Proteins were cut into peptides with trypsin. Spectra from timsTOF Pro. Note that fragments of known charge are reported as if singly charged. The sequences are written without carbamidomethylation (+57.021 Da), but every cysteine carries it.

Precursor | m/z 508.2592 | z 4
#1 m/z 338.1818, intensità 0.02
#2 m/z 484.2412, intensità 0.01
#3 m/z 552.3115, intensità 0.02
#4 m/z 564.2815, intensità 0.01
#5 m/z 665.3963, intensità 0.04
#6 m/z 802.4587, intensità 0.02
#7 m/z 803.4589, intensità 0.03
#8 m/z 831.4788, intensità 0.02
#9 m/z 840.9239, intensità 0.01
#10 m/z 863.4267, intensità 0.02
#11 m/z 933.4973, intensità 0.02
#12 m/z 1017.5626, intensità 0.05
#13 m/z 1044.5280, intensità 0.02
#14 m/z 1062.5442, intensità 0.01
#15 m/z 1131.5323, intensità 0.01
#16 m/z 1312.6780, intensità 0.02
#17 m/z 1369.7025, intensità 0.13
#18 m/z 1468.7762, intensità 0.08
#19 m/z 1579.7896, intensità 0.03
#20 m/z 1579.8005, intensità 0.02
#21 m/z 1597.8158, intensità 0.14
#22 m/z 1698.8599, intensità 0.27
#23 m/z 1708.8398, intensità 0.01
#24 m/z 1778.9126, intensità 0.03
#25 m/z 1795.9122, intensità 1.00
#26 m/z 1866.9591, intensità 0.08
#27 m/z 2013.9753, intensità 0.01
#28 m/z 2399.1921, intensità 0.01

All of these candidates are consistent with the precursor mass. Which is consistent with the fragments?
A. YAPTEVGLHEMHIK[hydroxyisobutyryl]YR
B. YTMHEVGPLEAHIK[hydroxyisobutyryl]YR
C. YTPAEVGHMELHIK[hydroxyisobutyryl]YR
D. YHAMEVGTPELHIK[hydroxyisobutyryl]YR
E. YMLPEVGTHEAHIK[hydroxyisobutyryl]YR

Candidate A: YAPTEVGLHEMHIK[hydroxyisobutyryl]YR.

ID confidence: 90%
Fragment assignments:
y2	338.18
int. PTEVG	484.24
y3	552.31
y4	665.40
y5	802.46
y13-H2O^2+	840.92
y6	933.50
y7-H2O	1044.53
y7	1062.54
y9	1312.68
y10	1369.70
y11	1468.78
y12-H2O	1579.80
y12	1597.82
y13	1698.86
y14	1795.91
y15	1866.96